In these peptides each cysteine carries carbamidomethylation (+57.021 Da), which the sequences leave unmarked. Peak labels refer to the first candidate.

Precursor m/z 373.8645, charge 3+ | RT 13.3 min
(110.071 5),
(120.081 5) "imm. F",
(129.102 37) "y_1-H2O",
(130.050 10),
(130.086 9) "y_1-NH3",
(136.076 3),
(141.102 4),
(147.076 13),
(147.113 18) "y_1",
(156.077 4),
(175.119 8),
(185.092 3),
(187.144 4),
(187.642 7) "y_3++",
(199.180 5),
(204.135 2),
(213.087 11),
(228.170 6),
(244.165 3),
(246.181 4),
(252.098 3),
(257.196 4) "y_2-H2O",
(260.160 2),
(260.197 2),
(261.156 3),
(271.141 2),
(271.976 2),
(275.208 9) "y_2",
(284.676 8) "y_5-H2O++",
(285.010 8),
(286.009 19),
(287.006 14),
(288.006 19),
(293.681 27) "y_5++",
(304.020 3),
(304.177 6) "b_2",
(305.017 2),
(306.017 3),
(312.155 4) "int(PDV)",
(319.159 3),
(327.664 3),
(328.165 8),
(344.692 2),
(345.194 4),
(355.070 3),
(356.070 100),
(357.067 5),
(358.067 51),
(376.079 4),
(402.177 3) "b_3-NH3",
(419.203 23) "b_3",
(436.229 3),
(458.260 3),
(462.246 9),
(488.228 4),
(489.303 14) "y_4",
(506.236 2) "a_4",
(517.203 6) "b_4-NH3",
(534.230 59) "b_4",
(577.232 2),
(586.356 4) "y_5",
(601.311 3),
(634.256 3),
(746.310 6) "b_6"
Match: RFDDPDVKK
Reliability: confident
Calculated mass: 1118.5720 Da
Precursor error: -0.3 ppm
Matched intensity: 40%
Neutral mass: 1118.572 Da

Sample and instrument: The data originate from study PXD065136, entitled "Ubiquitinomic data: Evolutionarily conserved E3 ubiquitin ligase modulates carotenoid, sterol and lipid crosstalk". Species of origin: Phaffia rhodozyma. Peptides were produced with trypsin as the protease. MS/MS on Q Exactive HF-X, fragmentation by HCD.